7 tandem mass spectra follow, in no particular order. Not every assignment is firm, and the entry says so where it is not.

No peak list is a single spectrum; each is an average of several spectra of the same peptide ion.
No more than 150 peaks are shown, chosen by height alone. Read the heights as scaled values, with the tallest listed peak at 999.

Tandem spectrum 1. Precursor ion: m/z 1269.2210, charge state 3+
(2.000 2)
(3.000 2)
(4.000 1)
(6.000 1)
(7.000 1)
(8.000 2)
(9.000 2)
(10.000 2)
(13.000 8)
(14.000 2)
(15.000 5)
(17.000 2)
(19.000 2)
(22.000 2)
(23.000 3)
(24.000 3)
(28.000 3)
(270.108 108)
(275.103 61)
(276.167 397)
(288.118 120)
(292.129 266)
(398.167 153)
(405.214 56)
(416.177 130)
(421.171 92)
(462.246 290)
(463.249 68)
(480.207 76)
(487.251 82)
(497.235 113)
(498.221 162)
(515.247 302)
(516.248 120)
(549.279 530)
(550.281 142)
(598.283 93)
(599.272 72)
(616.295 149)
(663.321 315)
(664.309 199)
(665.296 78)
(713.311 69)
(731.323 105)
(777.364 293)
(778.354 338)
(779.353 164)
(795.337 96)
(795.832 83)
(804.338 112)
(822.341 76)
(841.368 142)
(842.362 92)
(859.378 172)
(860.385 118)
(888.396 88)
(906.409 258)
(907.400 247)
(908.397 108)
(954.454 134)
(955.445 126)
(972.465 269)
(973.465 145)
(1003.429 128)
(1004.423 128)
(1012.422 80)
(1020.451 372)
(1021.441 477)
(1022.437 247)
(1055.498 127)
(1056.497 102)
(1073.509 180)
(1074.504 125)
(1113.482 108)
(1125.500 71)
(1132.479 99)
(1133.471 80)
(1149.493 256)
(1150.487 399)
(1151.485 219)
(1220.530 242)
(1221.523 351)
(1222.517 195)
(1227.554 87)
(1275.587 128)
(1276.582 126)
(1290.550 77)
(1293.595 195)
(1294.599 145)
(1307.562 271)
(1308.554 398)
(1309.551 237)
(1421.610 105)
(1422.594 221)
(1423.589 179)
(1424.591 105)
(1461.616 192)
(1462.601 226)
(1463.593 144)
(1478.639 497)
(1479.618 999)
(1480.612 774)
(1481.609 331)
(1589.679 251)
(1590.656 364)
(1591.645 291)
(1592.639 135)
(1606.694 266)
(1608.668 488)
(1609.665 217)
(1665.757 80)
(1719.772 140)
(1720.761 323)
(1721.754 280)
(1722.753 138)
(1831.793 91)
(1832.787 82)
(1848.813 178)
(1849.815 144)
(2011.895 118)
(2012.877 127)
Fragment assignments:
- 276.167: y2
- 462.246: y3
- 549.279: y4
- 663.321: y5
- 777.364: y6
- 906.409: y7
- 1021.441: y8
- 1150.487: y9
- 1221.523: y10
- 1308.554: y11
- 1422.594: y12
- 804.338: y14(2+)
- 1720.761: y15
- 1848.813: y16
- 2011.895: y17
- 288.118: b3
- 416.177: b4
- 515.247: b5
- 616.295: b6
- 731.323: b7
- 859.378: b8
- 972.465: b9
- 1073.509: b10
- 1293.595: b12
- 1665.757: b15
- 888.396: y7-H2O
- 1003.429: y8-H2O
- 1132.479: y9-H2O
- 1290.550: y11-H2O
- 1589.679: y14-H2O
- 1590.656: y14-NH3
- 795.337: y14-H2O(2+)
- 1831.793: y16-NH3
- 270.108: b3-H2O
- 398.167: b4-H2O
- 497.235: b5-H2O
- 498.221: b5-NH3
- 598.283: b6-H2O
- 599.272: b6-NH3
- 713.311: b7-H2O
- 841.368: b8-H2O
- 954.454: b9-H2O
- 955.445: b9-NH3
- 1055.498: b10-H2O
- 1275.587: b12-H2O
- 487.251: a5
- 292.129: internal YQ
- 405.214: internal YQI
- 421.171: internal EYQ
- 463.249: y3 isotope
- 516.248: b5 isotope
- 550.281: y4 isotope
- 795.832: y14-H2O(2+) isotope
- 842.362: b8-H2O isotope
- 860.385: b8 isotope
- 907.400: y7 isotope
- 908.397: y7 2nd isotope
- 973.465: b9 isotope
- 1004.423: y8-H2O isotope
- 1022.437: y8 isotope
- 1056.497: b10-H2O isotope
- 1074.504: b10 isotope
- 1133.471: y9-H2O isotope
- 1151.485: y9 isotope
- 1222.517: y10 isotope
- 1276.582: b12-H2O isotope
- 1294.599: b12 isotope
- 1309.551: y11 isotope
- 1423.589: y12 isotope
- 1424.591: y12 2nd isotope
- 1591.645: y14-NH3 isotope
- 1592.639: y14-NH3 2nd isotope
- 1721.754: y15 isotope
- 1722.753: y15 2nd isotope
- 1832.787: y16-NH3 isotope
- 1849.815: y16 isotope
- 2012.877: y17 isotope
Likeliest peptide: GETQVTDQLTGYGQ(deam)WEYQIQGNSAEN(deam)ENNSWTR
Assignment confidence: uncertain
Also possible: GETQVTDQLTGYGQ(deam)WEYQIQGN(deam)SAENENNSWTR (outside chance); GETQVTDQLTGYGQ(deam)WEYQIQGNSAENENN(deam)SWTR (outside chance); GETQVTDQLTGYGQ(deam)WEYQIQGNSAENEN(deam)NSWTR (outside chance)
The doubt is over which residue is modified.
From protein: Outer membrane porin C (ompC, P06996)
Residues: 63-95

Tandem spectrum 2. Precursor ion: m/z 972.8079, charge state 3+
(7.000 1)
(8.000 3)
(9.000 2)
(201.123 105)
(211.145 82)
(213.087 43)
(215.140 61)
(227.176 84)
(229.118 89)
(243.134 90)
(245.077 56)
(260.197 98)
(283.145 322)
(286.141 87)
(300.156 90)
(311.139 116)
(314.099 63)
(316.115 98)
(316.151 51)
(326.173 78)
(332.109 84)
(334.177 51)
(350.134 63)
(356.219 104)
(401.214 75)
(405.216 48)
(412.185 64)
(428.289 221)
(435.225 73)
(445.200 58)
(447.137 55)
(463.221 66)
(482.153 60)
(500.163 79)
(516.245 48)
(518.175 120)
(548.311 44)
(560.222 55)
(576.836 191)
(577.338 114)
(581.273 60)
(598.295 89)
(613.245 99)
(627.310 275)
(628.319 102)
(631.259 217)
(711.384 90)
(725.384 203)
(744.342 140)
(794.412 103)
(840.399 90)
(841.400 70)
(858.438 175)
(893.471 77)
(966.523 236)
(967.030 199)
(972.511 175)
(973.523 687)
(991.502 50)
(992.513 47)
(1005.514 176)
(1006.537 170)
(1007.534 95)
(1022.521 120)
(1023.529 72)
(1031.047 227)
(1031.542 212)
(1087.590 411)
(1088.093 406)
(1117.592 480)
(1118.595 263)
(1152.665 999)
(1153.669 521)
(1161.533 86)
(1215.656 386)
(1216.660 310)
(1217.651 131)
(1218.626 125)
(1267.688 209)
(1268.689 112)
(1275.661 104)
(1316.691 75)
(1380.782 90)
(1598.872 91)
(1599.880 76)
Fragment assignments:
- 598.295: y5
- 711.384: y6
- 858.438: y7
- 1005.514: y8
- 1215.656: y10
- 1316.691: y11
- 311.139: b2
- 412.185: b3
- 840.399: b7
- 581.273: y5-NH3
- 283.145: a2
- 841.400: b7 isotope
- 1216.660: y10 isotope
- 1217.651: y10 2nd isotope
Likeliest peptide: FYTEEGIFDLVGN(deam)NTPIFFIQDAHK
Assignment confidence: uncertain
Also possible: FYTEEGIFDLVGNN(deam)TPIFFIQDAHK (uncertain)
The doubt is over which residue is modified.
From protein: Catalase HPII (katE, P21179)
Residues: 189-213

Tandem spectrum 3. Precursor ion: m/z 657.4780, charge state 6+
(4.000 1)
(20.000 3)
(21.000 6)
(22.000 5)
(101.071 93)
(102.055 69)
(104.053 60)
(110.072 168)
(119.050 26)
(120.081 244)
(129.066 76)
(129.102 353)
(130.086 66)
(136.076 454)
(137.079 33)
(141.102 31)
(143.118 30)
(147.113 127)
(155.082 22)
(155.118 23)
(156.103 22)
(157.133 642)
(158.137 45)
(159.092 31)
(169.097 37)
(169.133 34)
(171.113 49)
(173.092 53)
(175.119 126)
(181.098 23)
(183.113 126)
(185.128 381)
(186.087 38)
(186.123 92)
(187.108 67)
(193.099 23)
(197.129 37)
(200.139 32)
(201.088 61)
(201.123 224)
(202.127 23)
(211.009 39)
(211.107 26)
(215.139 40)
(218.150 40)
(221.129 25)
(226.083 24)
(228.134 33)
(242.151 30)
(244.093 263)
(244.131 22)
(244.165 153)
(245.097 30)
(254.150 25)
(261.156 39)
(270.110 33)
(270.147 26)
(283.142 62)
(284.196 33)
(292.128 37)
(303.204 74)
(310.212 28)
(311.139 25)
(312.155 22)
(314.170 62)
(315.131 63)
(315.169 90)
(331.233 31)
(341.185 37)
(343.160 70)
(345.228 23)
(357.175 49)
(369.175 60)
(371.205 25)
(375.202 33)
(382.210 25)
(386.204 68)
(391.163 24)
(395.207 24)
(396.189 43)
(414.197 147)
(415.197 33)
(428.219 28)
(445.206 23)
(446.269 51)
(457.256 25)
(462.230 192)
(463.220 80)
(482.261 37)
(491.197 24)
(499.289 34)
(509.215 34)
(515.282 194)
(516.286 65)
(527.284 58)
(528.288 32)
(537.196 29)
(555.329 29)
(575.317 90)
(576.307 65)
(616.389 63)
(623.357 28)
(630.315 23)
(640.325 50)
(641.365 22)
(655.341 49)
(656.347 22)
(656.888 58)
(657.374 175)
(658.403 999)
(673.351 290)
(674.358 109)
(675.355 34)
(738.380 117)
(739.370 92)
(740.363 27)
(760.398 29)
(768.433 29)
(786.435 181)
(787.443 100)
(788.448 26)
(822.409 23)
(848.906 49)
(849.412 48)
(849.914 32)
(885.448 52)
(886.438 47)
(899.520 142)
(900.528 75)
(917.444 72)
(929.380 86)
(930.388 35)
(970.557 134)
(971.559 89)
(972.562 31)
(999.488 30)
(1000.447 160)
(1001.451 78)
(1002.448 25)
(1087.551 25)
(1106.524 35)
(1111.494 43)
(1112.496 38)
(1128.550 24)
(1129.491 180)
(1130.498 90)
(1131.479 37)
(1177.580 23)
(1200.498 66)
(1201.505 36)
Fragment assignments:
- 147.113: y1
- 218.150: y2
- 331.233: y3
- 760.398: y6
- 1106.524: y9
- 848.906: y15(2+)
- 129.102: y1-H2O
- 130.086: y1-NH3
- 200.139: y2-H2O
- 211.107: b2-H2O
- 102.055: a1
- 201.123: a2
- 101.071: imm Q
- 104.053: imm M
- 110.072: imm H
- 120.081: imm F
- 136.076: imm Y
- 137.079: imm Y isotope
- 202.127: a2 isotope
- 849.412: y15(2+) isotope
- 849.914: y15(2+) 2nd isotope
Likeliest peptide: EVIDGYGKPATFYQMQDN(deam)GKPVEGHASQMHYELAK
Assignment confidence: uncertain

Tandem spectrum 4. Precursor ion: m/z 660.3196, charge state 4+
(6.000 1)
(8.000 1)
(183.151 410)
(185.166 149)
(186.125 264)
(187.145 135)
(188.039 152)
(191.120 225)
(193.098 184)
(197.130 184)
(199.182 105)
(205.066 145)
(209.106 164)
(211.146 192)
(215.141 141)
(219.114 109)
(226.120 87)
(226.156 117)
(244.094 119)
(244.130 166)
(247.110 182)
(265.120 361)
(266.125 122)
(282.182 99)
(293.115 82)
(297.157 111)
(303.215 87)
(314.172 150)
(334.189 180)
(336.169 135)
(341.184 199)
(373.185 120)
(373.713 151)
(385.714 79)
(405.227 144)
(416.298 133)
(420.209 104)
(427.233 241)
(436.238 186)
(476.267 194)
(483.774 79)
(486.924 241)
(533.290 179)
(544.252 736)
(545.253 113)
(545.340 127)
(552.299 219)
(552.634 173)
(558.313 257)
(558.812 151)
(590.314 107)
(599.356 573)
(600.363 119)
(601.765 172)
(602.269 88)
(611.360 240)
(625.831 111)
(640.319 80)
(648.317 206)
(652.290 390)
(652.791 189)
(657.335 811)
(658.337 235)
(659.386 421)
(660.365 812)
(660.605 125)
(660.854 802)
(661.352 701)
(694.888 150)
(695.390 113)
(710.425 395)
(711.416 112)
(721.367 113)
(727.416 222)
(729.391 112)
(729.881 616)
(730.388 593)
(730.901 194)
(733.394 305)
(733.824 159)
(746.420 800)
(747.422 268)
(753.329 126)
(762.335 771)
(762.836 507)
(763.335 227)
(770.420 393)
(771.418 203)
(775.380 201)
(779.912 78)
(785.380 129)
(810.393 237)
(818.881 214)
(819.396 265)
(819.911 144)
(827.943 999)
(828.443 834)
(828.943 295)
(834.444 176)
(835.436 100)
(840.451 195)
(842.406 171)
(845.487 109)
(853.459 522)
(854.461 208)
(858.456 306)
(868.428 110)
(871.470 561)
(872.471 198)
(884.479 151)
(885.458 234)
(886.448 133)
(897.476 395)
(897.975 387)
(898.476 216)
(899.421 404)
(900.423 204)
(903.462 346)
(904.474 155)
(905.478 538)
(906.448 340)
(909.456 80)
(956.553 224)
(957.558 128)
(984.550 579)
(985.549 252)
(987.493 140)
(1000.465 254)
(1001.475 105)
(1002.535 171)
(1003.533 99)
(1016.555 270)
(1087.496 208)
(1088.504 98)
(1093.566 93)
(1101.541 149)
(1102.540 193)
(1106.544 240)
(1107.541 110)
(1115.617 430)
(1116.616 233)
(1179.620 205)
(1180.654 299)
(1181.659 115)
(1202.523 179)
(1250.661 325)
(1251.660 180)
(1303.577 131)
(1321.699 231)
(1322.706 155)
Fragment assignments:
- 420.209: y3
- 533.290: y4
- 648.317: y5
- 785.380: y6
- 842.406: y7
- 899.421: y8
- 1000.465: y9
- 1087.496: y10
- 544.252: y10(2+)
- 1202.523: y11
- 601.765: y11(2+)
- 1303.577: y12
- 652.290: y12(2+)
- 733.824: y13(2+)
- 762.335: y14(2+)
- 818.881: y15(2+)
- 868.428: y16(2+)
- 293.115: b2
- 903.462: b8
- 1002.535: b9
- 1115.617: b10
- 558.313: b10(2+)
- 819.911: b15(2+)
- 753.329: y14-H2O(2+)
- 885.458: b8-H2O
- 886.448: b8-NH3
- 987.493: b19-NH3(2+)
- 1101.541: b21-NH3(2+)
- 265.120: a2
- 611.360: internal PKTAVN
- 266.125: a2 isotope
- 558.812: b10(2+) isotope
- 602.269: y11(2+) isotope
- 652.791: y12(2+) isotope
- 762.836: y14(2+) isotope
- 763.335: y14(2+) 2nd isotope
- 819.396: y15(2+) isotope
- 900.423: y8 isotope
- 904.474: b8 isotope
- 1001.475: y9 isotope
- 1003.533: b9 isotope
- 1088.504: y10 isotope
- 1116.616: b10 isotope
Likeliest peptide: EYPKTAVNVIGYTDSTGGHDLNMR
Assignment confidence: secure
PTMs: none
Calculated monoisotopic mass: 2637.2493 Da
From protein: Probable lipoprotein YiaD (yiaD, P37665)
Residues: 140-163
Order not shown by the fragments: E1-Y2, P3-N8, N22-R24

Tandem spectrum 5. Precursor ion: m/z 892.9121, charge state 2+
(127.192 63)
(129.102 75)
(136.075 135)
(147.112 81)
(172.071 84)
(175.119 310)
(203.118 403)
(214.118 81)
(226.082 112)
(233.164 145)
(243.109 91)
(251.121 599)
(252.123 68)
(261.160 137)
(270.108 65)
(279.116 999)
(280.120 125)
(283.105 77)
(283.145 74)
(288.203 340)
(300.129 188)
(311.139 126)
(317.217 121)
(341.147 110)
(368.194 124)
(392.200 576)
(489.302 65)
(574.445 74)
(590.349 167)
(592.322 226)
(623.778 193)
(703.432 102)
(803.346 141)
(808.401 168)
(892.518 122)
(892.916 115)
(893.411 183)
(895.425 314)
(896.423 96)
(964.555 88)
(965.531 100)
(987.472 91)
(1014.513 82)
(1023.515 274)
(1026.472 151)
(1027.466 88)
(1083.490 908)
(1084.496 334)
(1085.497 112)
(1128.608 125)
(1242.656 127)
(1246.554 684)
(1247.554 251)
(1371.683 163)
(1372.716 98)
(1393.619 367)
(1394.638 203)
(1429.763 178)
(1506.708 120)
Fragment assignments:
- 175.119: y1
- 592.322: y5
- 808.401: y7
- 895.425: y8
- 1026.472: y9
- 1083.490: y10
- 1246.554: y11
- 623.778: y11(2+)
- 1393.619: y12
- 1506.708: y13
- 279.116: b2
- 392.200: b3
- 251.121: a2
- 892.916: prec(2+)
- 233.164: internal LF-CO
- 261.160: internal LF
- 283.145: internal FY-CO
- 311.139: internal FY
- 136.075: imm Y
- 252.123: a2 isotope
- 280.120: b2 isotope
- 893.411: prec(2+) isotope
- 896.423: y8 isotope
- 1027.466: y9 isotope
- 1084.496: y10 isotope
- 1085.497: y10 2nd isotope
- 1247.554: y11 isotope
- 1394.638: y12 isotope
Likeliest peptide: FMLFYGMSSESAMKR
Assignment confidence: secure
PTMs: none
Calculated monoisotopic mass: 1783.8096 Da
From protein: GMP reductase (guaC, P60560)
Residues: 263-277
Order not shown by the fragments: F1-M2, S9-E10, S11-K14

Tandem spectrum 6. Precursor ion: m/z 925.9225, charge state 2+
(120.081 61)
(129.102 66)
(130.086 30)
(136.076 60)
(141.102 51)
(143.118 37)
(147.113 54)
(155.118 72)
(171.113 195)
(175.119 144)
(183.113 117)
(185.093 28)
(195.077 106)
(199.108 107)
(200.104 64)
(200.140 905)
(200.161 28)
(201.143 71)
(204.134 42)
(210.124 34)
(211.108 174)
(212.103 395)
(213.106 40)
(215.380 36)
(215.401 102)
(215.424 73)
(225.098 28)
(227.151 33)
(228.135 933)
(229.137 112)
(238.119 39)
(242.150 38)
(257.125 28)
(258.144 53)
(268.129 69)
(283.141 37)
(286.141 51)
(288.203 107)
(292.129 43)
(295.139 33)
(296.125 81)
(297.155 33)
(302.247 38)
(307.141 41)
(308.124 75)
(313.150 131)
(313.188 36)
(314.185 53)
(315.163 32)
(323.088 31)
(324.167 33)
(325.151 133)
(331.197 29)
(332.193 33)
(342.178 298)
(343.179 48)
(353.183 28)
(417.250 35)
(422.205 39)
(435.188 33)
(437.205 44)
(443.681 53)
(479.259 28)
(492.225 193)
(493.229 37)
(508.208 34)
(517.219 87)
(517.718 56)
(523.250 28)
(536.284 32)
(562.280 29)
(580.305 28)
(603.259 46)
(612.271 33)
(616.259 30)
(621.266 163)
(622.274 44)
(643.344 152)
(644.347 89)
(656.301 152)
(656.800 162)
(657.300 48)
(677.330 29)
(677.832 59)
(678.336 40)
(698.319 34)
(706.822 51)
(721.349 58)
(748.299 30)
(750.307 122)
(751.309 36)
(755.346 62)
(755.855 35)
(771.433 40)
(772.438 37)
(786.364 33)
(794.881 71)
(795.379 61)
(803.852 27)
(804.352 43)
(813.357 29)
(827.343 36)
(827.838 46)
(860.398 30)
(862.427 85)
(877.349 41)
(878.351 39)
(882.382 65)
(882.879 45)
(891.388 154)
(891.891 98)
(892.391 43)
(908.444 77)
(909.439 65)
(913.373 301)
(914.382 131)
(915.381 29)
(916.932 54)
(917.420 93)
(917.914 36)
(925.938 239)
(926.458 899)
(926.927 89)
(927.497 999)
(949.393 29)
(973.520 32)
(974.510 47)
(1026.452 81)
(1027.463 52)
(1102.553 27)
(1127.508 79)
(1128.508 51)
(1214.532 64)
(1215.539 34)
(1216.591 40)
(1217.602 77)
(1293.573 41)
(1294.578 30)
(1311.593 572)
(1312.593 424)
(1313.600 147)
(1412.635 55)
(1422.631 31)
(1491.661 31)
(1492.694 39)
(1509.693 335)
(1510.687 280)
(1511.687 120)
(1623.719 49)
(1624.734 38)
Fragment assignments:
- 175.119: y1
- 288.203: y2
- 417.250: y3
- 643.344: y5
- 771.433: y6
- 973.520: y8
- 1102.553: y9
- 1217.602: y10
- 677.832: y11(2+)
- 721.349: y12(2+)
- 794.881: y13(2+)
- 949.393: b8
- 786.364: y13-NH3(2+)
- 616.259: b5-H2O
- 916.932: prec-H2O(2+)
- 917.420: prec-NH3(2+)
- 925.938: prec(2+)
- 120.081: imm F
- 644.347: y5 isotope
- 678.336: y11(2+) isotope
- 772.438: y6 isotope
- 795.379: y13(2+) isotope
- 917.914: prec-NH3(2+) isotope
Likeliest peptide: FDFSHN(deam)EAMKPEEIR
Assignment confidence: probable
PTMs: deamidation on N6
Calculated monoisotopic mass: 1849.8305 Da
From protein: Alanine--tRNA ligase (alaS, P00957)
Residues: 596-610
Order not shown by the fragments: F1-D2, P11-E12

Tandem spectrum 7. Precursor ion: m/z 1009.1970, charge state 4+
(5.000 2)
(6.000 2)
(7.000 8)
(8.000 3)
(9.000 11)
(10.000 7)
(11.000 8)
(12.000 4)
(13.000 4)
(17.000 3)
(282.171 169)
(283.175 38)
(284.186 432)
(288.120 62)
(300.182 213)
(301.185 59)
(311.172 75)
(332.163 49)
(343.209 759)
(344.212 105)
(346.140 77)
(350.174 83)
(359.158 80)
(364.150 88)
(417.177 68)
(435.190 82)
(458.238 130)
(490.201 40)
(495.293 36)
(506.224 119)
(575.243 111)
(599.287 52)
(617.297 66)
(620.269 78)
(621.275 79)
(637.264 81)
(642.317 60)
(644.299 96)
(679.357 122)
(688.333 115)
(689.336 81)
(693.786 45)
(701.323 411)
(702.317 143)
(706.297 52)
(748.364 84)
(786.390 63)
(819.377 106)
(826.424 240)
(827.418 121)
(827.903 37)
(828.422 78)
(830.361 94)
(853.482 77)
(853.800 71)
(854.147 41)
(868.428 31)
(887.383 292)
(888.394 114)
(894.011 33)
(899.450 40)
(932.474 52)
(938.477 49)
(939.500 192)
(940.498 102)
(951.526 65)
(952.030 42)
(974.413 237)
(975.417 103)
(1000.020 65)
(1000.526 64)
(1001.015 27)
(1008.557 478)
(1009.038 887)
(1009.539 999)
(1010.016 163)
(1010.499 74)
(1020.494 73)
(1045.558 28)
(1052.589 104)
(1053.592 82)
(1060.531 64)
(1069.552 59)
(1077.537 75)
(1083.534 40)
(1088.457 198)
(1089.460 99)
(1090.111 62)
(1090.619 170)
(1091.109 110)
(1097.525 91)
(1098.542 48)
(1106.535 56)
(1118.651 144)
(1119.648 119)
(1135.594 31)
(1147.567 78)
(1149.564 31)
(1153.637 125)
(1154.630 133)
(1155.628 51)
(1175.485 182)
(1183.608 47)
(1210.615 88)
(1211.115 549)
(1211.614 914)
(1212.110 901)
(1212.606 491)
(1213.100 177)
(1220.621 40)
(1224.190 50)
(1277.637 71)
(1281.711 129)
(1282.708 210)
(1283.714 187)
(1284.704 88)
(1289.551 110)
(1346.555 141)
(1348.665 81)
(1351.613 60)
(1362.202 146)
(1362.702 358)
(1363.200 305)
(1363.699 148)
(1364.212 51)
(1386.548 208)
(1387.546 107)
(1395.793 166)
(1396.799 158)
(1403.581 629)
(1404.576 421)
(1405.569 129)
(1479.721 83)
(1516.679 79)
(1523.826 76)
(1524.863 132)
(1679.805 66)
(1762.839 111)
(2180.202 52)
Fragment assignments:
- 343.209: y3
- 458.238: y4
- 644.299: y6
- 701.323: y7
- 830.361: y8
- 887.383: y9
- 974.413: y10
- 1088.457: y11
- 1175.485: y12
- 364.150: b3
- 435.190: b4
- 506.224: b5
- 637.264: b6
- 693.786: y15-H2O(2+)
- 346.140: b3-H2O
- 417.177: b4-H2O
- 819.377: b8-H2O
- 288.120: internal DTA
- 332.163: internal MSI
- 359.158: internal DTAA
- 344.212: y3 isotope
- 702.317: y7 isotope
- 888.394: y9 isotope
- 975.417: y10 isotope
- 1089.460: y11 isotope
Likeliest peptide: FDTAAMSIGALSPEAHEALAEAMN(deam)SIGGN(deam)SNSGEGGEDPAR
Assignment confidence: probable
PTMs: deamidation on N24 and deamidation on N29
Calculated monoisotopic mass: 4032.7589 Da
From protein: Glutamate synthase [NADPH] large chain (gltB, P09831)
Residues: 858-898
Order not shown by the fragments: F1-T3, S7-N29, G36-E37, P39-R41

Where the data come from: The sample was sourced from Escherichia coli. Precursor fragmentation: HCD.